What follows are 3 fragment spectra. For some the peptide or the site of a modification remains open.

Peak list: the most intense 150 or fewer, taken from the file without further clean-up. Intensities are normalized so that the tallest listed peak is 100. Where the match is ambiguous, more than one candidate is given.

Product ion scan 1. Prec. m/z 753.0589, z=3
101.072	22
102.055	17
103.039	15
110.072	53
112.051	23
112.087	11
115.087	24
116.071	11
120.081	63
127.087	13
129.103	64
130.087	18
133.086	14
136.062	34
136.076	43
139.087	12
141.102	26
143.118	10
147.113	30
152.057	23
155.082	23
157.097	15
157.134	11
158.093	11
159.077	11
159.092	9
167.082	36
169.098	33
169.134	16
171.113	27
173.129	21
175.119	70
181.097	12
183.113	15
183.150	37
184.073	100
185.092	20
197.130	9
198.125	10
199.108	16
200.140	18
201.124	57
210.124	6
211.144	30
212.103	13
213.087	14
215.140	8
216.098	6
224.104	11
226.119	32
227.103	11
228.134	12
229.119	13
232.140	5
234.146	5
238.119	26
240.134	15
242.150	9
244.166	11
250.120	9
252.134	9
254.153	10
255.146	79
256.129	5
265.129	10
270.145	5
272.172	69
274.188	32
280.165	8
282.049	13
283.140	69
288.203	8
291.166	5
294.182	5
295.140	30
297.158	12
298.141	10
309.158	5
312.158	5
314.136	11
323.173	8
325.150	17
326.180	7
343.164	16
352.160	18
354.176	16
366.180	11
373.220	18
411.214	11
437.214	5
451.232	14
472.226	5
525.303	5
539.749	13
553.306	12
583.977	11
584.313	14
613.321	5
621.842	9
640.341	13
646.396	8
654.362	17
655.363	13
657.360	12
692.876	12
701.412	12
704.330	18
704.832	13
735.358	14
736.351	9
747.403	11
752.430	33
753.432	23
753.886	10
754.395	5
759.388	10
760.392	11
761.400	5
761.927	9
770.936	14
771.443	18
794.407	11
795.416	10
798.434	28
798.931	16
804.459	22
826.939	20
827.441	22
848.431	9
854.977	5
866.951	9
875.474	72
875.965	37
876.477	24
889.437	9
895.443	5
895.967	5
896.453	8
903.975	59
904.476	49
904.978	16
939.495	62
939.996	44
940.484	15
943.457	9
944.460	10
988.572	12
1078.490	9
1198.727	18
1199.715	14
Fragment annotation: 129.103 is a2, 226.119 is b3-98, 147.113 is y1, 804.459 is y7, 101.072 is imm(Q), 771.443 is y15^2+i, 130.087 is y1-17, 1198.727 is y11, 102.055 is imm(E), 157.097 is b2, 770.936 is y15^2, 451.232 is b5-98, 139.087 is b2-18, 988.572 is y9, 112.087 is imm(R-17), 761.927 is y15-18^2, 646.396 is y5, 323.173 is b4-98, 854.977 is y17^2
Top hit: GVS[Phospho]PQPAPSASPLLASATIERK (prob. 85%)
Modifications: phosphorylation on S3 | Matched intensity: 12% | Protein: LIM zinc-binding domain-containing protein (NCU06668, Q1K6Y8) | Taxon: Neurospora crassa

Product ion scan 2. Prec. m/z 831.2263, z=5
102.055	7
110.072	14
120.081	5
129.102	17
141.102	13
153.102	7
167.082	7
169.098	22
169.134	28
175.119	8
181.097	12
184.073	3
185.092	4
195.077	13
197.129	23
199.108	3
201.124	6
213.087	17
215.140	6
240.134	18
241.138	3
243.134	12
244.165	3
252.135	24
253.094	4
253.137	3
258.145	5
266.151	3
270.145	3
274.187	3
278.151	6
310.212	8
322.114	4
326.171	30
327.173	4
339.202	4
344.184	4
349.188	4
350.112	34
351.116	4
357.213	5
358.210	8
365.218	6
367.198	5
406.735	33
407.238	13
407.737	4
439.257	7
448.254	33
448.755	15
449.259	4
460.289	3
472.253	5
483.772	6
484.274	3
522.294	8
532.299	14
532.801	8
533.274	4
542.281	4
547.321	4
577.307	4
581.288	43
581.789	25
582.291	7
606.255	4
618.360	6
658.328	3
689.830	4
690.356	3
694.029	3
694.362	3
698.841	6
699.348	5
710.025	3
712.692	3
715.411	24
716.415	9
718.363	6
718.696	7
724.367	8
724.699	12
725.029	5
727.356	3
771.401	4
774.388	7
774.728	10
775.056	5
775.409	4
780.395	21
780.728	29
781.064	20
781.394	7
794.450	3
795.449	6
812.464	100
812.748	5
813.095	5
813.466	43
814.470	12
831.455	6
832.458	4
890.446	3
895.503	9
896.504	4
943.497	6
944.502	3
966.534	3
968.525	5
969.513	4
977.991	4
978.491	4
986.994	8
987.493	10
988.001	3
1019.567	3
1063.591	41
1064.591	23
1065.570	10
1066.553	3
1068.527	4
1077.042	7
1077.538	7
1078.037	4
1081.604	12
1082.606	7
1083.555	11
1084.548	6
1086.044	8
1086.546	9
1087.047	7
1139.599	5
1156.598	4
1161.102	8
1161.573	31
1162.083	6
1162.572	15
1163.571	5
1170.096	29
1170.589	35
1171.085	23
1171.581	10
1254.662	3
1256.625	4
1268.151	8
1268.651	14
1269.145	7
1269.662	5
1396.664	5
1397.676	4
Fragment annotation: 812.464 is y8, 813.466 is y8+i, 581.288 is y11^2, 1063.591 is y11-98, 1170.589 is b22^2+i, 350.112 is internal PAT[Phospho], 406.735 is y8^2, 448.254 is y9-98^2, 1161.573 is y11, 326.171 is internal IET-18, 1170.096 is b22^2, 780.728 is b22^3+i, 169.134 is internal PV-28, 581.789 is y11^2+i, 715.411 is y7, 252.135 is internal APT-18, 1171.085 is b22^2+2i, 197.129 is internal PV, 1064.591 is y11-98+i, 169.098 is internal PA, 780.395 is b22^3, 781.064 is b22^3+2i, 240.134 is b2-18, 213.087 is internal DP, 1162.572 is y11+i, 448.755 is y9-98^2+i, 1268.651 is b24^2+i, 532.299 is y11-98^2, 110.072 is imm(H), 407.238 is y8^2+i, 141.102 is internal PA-28, 724.699 is b20^3+i, 243.134 is internal IE, 814.470 is y8+2i, 181.097 is internal PT-18, 1083.555 is b9, 1171.581 is b22^2+3i, 987.493 is b18^2+i, 716.415 is y7+i, 1086.546 is b20^2+i, 895.503 is y9-98, 1268.151 is b24^2, 310.212 is internal PVI, 175.119 is y1, 358.210 is y7^2, 724.367 is b20^3, 532.801 is y11-98^2+i, 1086.044 is b20^2, 986.994 is b18^2, 439.257 is internal PVIE, 102.055 is a1, 167.082 is internal PS-18, 781.394 is b22^3+3i, 1077.042 is b20-18^2, 1087.047 is b20^2+2i, 582.291 is y11^2+2i, 1077.538 is b20-18^2+i, 1269.145 is b24^2+2i, 618.360 is y6, 698.841 is b12^2, 365.218 is internal PAPV, 201.124 is internal IS, 483.772 is y10-98^2, 215.140 is internal TI, 367.198 is internal APTP, 357.213 is b3, 699.348 is b12^2+i, 120.081 is imm(F), 725.029 is b20^3+2i, 1163.571 is y11+2i, 258.145 is b2, 968.525 is b8, 1396.664 is b12, 812.748 is b23^3, 1078.037 is b20-18^2+2i, 253.094 is internal HD, 896.504 is y9-98+i, 351.116 is internal PAT[Phospho]+i, 327.173 is internal IET-18+i, 547.321 is y5, 542.281 is b9^2, 689.830 is b12-18^2, 185.092 is internal PS, 977.991 is b18-18^2, 339.202 is b3-18, 978.491 is b18-18^2+i, 533.274 is b9-18^2, 344.184 is internal IET, 407.737 is y8^2+2i, 577.307 is internal PAISHA, 449.259 is y9-98^2+2i, 1397.676 is b12+i, 988.001 is b18^2+2i, 274.187 is y2, 199.108 is internal PT, 658.328 is b18^3, 253.137 is internal APT-18+i, 966.534 is y10-98, 794.450 is y8-18, 241.138 is b2-18+i, 266.151 is internal PAP, 270.145 is internal APT, 460.289 is y4, 484.274 is y10-98^2+i
Top hit: EKVDLFVHDPSEPAISHAPTPAPVIETIPAT[Phospho]PPASSVVR (prob. 99%)
Modifications: phosphorylation on T31 | Matched intensity: 83% | Protein: Mitochondrial ribosomal protein subunit S4 (NCU10311, A7UXE7) | Taxon: Neurospora crassa

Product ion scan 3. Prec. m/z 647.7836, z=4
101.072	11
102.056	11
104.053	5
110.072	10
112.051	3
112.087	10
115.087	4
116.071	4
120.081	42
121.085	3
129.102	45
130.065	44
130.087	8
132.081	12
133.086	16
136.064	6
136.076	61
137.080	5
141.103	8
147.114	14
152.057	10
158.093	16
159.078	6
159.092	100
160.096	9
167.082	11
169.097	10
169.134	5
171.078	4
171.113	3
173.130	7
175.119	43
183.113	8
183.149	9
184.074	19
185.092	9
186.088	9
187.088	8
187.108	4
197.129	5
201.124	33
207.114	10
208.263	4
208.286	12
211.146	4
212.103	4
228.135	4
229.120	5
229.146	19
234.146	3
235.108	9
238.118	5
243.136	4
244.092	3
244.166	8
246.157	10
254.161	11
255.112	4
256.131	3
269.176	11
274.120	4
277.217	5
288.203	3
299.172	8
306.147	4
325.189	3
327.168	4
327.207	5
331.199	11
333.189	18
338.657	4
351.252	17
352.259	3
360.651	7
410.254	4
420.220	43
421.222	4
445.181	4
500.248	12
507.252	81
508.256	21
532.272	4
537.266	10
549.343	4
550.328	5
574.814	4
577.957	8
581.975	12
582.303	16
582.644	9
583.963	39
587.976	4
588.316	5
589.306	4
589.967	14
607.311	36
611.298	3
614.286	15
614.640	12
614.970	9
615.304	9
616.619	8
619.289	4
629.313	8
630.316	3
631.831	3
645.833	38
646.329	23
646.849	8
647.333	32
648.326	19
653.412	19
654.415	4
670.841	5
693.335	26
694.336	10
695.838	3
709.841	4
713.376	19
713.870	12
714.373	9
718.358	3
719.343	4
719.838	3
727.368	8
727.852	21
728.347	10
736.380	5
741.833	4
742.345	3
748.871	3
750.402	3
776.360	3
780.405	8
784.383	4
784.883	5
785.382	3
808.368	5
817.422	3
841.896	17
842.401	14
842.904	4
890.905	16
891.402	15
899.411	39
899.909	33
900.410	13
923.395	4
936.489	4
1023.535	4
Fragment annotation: 159.092 is imm(W), 507.252 is y5, 136.076 is imm(Y), 420.220 is y4, 175.119 is y1, 899.411 is b16-98^2, 645.833 is b12-98^2, 899.909 is b16-98^2+i, 201.124 is a2, 693.335 is y6, 646.329 is b12-98^2+i, 508.256 is y5+i, 333.189 is y3, 841.896 is b15-98^2, 158.093 is y1-17, 890.905 is b15^2, 891.402 is b15^2+i, 842.401 is b15-98^2+i, 900.410 is b16-98^2+2i, 500.248 is b4, 112.087 is imm(R-17), 246.157 is y2, 694.336 is y6+i, 160.096 is imm(W)+i, 727.368 is b13-98^2, 784.883 is b14-98^2+i, 229.120 is b2, 137.080 is imm(Y)+i, 808.368 is y7, 338.657 is y6-17^2, 421.222 is y4+i, 842.904 is b15-98^2+2i, 784.383 is b14-98^2, 532.272 is b10-98^2, 923.395 is y8, 776.360 is b13^2, 785.382 is b14-98^2+2i
Top hit: DLDRPPSRGS[Phospho]INYNDDWSSSAR (prob. 50%); or DLDRPPS[Phospho]RGSINYNDDWSSSAR (prob. 50%)
Protein: non-specific serine/threonine protein kinase (stk-57, V5IM78) | Taxon: Neurospora crassa

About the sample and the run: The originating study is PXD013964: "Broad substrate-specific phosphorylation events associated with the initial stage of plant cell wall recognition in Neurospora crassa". The sample comes from Neurospora crassa. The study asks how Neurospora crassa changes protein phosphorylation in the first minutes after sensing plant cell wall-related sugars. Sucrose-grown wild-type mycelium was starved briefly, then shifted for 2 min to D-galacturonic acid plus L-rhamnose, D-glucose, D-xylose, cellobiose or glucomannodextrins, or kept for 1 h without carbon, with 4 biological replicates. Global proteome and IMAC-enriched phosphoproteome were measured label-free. The sample: strain: FGSC 2489; genotype: wild type; medium: Vogel's salts, pre-grown on 2% sucrose; treatment: D-galacturonic acid + L-rhamnose; dose: 1 mM each; time: 2 minute; extract: IMAC phosphopeptide enrichment. The digestion used trypsin. The instrument was Q Exactive.